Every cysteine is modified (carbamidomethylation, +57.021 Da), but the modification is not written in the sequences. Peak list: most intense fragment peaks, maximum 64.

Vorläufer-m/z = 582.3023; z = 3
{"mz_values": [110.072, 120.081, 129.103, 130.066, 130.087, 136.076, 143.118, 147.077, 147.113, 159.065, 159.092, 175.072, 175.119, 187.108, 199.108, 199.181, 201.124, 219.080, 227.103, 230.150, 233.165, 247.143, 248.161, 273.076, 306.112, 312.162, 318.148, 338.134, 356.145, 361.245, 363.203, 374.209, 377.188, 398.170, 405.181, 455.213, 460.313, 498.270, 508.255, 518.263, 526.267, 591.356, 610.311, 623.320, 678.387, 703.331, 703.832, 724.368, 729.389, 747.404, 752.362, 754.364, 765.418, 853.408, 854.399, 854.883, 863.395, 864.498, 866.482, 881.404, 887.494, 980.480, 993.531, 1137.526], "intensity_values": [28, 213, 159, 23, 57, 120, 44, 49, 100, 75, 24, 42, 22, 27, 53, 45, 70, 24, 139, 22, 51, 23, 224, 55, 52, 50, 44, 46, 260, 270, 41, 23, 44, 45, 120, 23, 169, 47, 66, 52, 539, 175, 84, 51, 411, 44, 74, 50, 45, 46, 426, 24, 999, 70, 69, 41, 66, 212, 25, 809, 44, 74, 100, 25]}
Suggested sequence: KSFYPEEVSSMVLTK (prob. 99%)
Molecular formula: C79H125N17O25S
Calculated mass: 1743.8753 Da
Cleavages seen: 12 of 14
From protein: Heat shock cognate 71 kDa protein (HSPA8, P11142)
Organism: Homo sapiens
Ion assignments:
120.081,F immonium
129.103,y1-H2O
130.087,y1-NH3
136.076,Y immonium
147.077,internal-SS-CO
147.113,y1
175.072,internal-SS
187.108,internal-VS
199.108,b2-NH3
219.080,internal-SM
227.103,internal-PE
230.150,y2-H2O
248.161,y2
306.112,internal-SSM
312.162,b5 2+
318.148,internal-SMV
338.134,internal-PEE-H2O
356.145,internal-PEE
361.245,y3
363.203,b3
374.209,y7-H2O 2+
398.170,internal-SFY
405.181,internal-VSSM
455.213,internal-PEEV
460.313,y4
498.270,a4
508.255,b4-H2O
526.267,b4
591.356,y5
610.311,y11 2+
623.320,b5
678.387,y6
724.368,a6
747.404,y7-H2O
752.362,b6
765.418,y7
853.408,a7
863.395,b7-H2O
881.404,b7
980.480,b8
993.531,y9

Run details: The origin of the sample is Homo sapiens. Fragmentation was done with HCD.